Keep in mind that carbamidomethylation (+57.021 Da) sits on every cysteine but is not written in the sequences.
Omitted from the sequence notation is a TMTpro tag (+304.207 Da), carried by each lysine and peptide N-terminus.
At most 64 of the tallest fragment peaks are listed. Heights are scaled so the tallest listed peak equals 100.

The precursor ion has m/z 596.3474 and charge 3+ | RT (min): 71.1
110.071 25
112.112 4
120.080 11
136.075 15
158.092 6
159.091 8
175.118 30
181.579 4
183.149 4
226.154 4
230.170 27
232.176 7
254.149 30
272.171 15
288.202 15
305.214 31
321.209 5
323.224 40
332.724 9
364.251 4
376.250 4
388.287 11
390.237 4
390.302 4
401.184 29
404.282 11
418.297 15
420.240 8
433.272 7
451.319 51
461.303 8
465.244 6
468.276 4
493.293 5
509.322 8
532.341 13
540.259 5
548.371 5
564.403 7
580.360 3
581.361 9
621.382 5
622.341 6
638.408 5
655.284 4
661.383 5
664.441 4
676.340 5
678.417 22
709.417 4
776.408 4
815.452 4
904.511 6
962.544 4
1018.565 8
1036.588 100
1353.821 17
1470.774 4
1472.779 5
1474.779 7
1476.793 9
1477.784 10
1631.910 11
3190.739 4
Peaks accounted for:
ion	m/z
immonium Y	136.08
y1-NH3	158.09
y1	175.12
cleaved tag	305.21
y3^2+	332.72
y4^2+	390.24
a1	390.30
b1	418.30
b2	581.36
y3	664.44
b3	709.42
Shortlist:
1) LYQALDDGKR (confidence 0.90)
Mass error: -1.7 ppm | Bonds covered: 6 of 9 | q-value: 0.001 | Source protein: Nesprin-1 (Syne1, Q6ZWR6) | Location: 6749-6758

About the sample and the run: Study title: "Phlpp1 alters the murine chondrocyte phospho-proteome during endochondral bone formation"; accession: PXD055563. This one is from Mus musculus. Sample conditions: material: chondrocytes; extract: total protein (unenriched); fraction: 11. Proteolysis was carried out with trypsin. Instrument | Orbitrap Fusion Lumos.